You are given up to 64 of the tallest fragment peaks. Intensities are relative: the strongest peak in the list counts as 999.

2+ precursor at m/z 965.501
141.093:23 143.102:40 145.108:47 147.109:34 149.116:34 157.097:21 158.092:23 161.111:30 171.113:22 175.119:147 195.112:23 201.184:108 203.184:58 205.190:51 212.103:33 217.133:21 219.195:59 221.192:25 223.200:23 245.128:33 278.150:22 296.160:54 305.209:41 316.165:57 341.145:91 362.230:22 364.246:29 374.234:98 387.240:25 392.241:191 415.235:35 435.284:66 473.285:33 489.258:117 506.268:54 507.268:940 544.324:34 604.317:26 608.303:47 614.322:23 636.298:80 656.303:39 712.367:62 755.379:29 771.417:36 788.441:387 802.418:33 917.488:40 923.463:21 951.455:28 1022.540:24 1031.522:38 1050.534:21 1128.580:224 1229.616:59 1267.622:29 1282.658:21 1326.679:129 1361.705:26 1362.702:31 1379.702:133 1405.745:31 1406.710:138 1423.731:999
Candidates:
#1 (itraq8)-SDPPTPNEPFAVQAR (almost certain)
Molecular formula: C78[13C]7H132N23[15N]O27
Calculated monoisotopic mass: 1928.9899 Da
Intensity explained: 77%
Bond coverage: 11 of 14
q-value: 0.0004
Protein match: TNase-like domain-containing protein (PHATRDRAFT_50440, B7GE46)
Taxon: Phaeodactylum tricornutum
Measured neutral mass: 1928.987 Da
Order not fixed by the main ion series: P9-F10, V12-A14
Assigned peaks:
158.09 y1-NH3+
171.11 int. AV
175.12 y1+
195.11 int. PP
212.10 int. PN
217.13 int. PF-CO
245.13 int. PF
278.15 int. PPT-H2O
296.16 int. PPT
316.17 int. PFA
341.15 int. PNE
364.25 a1+
392.24 b1+
415.24 int. PFAV
473.29 y4+
489.26 b2-H2O+
507.27 b2+
544.32 y5+
604.32 b3+
636.30 int. PPTPNE
656.30 int. PNEPFA
712.37 y13++
771.42 y7-NH3+
788.44 y7+
802.42 b5+
917.49 y8+
1031.52 y9+
1128.58 y10+
1229.62 y11+
1326.68 y12+
1405.75 y13-H2O+
1406.71 y13-NH3+
1423.73 y13+

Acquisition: The sample derives from Phaeodactylum tricornutum. Experimental condition: material: cells. The proteins underwent trypsin digestion. Instrument for these spectra: LTQ Orbitrap Velos.